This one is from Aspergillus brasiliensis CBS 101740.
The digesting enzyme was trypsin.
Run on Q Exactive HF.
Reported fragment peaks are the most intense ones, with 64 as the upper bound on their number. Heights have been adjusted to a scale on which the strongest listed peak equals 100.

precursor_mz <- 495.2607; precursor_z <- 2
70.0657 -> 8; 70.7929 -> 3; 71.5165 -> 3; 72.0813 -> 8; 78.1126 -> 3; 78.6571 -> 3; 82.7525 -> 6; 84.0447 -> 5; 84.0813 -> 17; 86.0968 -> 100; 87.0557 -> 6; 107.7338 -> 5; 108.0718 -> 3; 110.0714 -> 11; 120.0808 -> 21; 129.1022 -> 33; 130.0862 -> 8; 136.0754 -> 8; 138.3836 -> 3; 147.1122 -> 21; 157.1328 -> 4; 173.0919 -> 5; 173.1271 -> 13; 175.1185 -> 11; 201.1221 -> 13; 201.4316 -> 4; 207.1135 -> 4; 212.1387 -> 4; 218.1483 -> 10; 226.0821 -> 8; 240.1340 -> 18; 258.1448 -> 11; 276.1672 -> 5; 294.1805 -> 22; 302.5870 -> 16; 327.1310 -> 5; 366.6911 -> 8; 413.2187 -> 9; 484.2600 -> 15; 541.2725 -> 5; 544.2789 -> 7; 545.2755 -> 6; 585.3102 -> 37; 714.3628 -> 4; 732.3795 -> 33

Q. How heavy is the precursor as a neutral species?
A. The expression (m/z − 1.00728) × 2 evaluates to 988.507 Da.

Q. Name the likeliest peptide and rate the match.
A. GSIFTAHTR
How sure: 99%
Could also be: n/a

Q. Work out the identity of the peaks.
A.
86.0968 Imm-L/I
110.0714 Imm-H
120.0808 Imm-F
173.0919 internal TA
173.1271 internal SI-CO
175.1185 y1
201.1221 internal SI
240.1340 b3-H2O
258.1448 b3
276.1672 y2
366.6911 y6^2
413.2187 y3
484.2600 y4
585.3102 y5
714.3628 b7
732.3795 y6

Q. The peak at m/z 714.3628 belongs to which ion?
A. The peak at m/z 714.3628 is assigned to b7, which represents the first 7 residues (GSIFTAH), charge 1+.

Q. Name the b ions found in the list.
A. b3 and b7.